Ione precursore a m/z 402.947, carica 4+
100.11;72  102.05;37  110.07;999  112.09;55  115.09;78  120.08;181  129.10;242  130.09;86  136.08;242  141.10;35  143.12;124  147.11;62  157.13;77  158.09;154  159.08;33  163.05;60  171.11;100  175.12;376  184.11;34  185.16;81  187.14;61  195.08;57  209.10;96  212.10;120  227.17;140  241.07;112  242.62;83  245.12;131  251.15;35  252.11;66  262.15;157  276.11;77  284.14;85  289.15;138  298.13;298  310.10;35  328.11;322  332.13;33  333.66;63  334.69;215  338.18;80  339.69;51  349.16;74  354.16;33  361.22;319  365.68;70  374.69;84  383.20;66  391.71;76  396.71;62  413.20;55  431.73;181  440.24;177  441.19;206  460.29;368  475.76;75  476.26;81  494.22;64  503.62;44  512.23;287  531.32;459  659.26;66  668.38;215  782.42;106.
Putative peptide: SCHLAM(ox)APNHAVVSR - 99%
Mods: oxidation on M6
Elemental formula: C66H109N23O20S2
Cleavages seen: 12 of 14
Species: Homo sapiens
Order taken from the database: S1-H3
Interpreted peaks: 110.07 [immonium H], 112.09 [immonium R-NH3], 143.12 [AV-CO internal], 158.09 [y1-NH3], 163.05 [a2], 171.11 [AV internal], 175.12 [y1], 184.11 [PN-CO internal], 209.10 [HA internal], 212.10 [PN internal], 241.07 [CH internal], 245.12 [y2-NH3], 251.15 [HL internal], 252.11 [NH internal], 262.15 [y2], 310.10 [b3-H2O], 328.11 [b3], 334.69 [y6++], 349.16 [PNH internal], 354.16 [CHL internal], 361.22 [y3], 383.20 [y7-NH3++], 391.71 [y7++], 413.20 [a4], 431.73 [y8-NH3++], 440.24 [y8++], 441.19 [b4], 460.29 [y4], 475.76 [y9++], 476.26 [y9++ isotope], 494.22 [b5-H2O], 512.23 [b5], 531.32 [y5], 659.26 [b6], 668.38 [y6], 782.42 [y7]

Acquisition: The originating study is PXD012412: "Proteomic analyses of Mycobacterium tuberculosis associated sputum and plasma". Species in the dataset: Mycobacterium tuberculosis and Homo sapiens. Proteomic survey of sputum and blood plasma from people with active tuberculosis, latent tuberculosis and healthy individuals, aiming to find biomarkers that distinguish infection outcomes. Conditions of this sample: extract: FASP tryptic digest. The proteins were cleaved with trypsin. Tandem mass spectra were obtained on Q Exactive by means of HCD fragmentation.